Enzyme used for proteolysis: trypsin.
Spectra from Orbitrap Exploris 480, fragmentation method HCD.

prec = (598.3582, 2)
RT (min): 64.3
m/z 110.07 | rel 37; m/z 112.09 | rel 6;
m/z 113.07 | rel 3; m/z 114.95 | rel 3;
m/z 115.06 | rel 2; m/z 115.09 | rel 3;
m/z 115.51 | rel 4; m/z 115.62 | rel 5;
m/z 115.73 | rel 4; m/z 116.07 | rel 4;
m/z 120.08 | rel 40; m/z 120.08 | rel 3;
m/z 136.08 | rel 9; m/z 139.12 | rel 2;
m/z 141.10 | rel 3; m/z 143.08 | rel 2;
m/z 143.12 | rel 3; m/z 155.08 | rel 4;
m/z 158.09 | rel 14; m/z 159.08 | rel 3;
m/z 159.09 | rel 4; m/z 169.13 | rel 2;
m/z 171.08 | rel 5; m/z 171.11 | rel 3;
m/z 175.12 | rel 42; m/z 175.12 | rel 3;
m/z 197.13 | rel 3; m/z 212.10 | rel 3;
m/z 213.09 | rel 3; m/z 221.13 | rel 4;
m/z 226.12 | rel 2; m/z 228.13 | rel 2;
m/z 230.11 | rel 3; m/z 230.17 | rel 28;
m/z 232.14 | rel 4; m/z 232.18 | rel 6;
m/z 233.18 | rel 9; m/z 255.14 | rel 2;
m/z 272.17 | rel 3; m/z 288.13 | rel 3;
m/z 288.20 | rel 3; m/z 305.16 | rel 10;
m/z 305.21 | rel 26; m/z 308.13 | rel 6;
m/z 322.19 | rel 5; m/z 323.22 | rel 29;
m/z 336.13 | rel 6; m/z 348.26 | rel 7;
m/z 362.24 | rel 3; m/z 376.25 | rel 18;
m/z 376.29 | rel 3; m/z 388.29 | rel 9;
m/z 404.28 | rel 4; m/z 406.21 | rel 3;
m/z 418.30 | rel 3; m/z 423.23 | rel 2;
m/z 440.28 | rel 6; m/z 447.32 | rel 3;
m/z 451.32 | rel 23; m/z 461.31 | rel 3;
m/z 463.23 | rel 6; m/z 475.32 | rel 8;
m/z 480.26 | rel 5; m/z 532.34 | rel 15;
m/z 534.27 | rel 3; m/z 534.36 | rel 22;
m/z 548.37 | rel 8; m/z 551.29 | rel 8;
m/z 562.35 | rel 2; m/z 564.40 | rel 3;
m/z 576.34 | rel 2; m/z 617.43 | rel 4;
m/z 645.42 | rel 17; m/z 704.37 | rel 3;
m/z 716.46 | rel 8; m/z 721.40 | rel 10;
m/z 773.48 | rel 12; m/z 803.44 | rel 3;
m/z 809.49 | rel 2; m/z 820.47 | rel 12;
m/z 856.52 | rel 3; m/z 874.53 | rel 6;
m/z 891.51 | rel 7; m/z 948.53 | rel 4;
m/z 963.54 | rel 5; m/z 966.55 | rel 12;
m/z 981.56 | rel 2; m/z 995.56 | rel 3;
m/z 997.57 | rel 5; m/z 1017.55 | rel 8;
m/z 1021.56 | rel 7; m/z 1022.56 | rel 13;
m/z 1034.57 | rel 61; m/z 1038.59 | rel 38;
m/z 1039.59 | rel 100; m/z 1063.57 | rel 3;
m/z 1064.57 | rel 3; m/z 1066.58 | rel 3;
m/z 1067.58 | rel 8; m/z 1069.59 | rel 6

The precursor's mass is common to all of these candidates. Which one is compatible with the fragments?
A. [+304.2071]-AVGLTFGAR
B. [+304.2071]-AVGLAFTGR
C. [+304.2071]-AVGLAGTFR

Candidate C.

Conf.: very high, 99%
Explained peaks: imm. R-NH3 (112.09), imm. F (120.08), y1-NH3 (158.09), y1 (175.12), AGT-H2O internal (212.10), AGT internal (230.11), y2-NH3 (305.16), cleaved tag (305.21), y2 (322.19), a1 (348.26), b1 (376.25), y3-NH3 (406.21), y3 (423.23), a2 (447.32), y4-NH3 (463.23), b2 (475.32), y4 (480.26), b3 (532.34), y5-NH3 (534.27), y5 (551.29), a4 (617.43), b4 (645.42), y7-NH3 (704.37), b5 (716.46), y7 (721.40), b6 (773.48), y8-NH3 (803.44), y8 (820.47), b7-H2O (856.52), b7 (874.53)